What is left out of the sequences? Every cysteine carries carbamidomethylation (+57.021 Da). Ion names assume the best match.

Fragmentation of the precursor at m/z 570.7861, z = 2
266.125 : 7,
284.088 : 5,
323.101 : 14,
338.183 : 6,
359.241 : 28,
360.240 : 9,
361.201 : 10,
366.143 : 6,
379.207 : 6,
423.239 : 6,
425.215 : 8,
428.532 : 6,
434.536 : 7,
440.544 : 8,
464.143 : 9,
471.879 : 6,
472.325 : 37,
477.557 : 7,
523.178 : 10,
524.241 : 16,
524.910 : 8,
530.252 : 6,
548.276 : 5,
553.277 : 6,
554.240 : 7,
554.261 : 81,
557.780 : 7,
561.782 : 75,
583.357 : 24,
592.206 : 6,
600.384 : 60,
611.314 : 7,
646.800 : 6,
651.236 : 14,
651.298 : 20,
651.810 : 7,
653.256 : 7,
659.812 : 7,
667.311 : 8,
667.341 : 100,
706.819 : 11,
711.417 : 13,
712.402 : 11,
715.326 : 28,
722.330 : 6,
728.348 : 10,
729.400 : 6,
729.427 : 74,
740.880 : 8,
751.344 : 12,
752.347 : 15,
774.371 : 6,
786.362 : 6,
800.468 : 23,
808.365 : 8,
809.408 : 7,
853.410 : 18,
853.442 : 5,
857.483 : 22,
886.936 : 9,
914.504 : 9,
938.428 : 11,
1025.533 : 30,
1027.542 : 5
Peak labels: b3 = 284.088; b4-H2O = 323.101; y3 = 359.241; y4 = 472.325; b6-H2O = 523.178; parent-H2O++ = 561.782; y5-NH3 = 583.357; y5 = 600.384; b7-H2O = 651.236; y6-H2O = 711.417; y6-NH3 = 712.402; y6 = 729.427; y7 = 800.468; y8 = 857.483; y9 = 914.504; y10 = 1025.533
Putative peptide: DQ(-nh3)GGAEQLALR (0.70); or another sequence or form (0.30)
Measured neutral mass: 1139.558 Da

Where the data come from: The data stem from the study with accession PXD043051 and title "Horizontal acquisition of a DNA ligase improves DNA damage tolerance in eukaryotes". The specimen is from Adineta vaga. Sample conditions: material: whole animal soluble protein extract. Digestion protease: trypsin. The instrument was timsTOF Pro.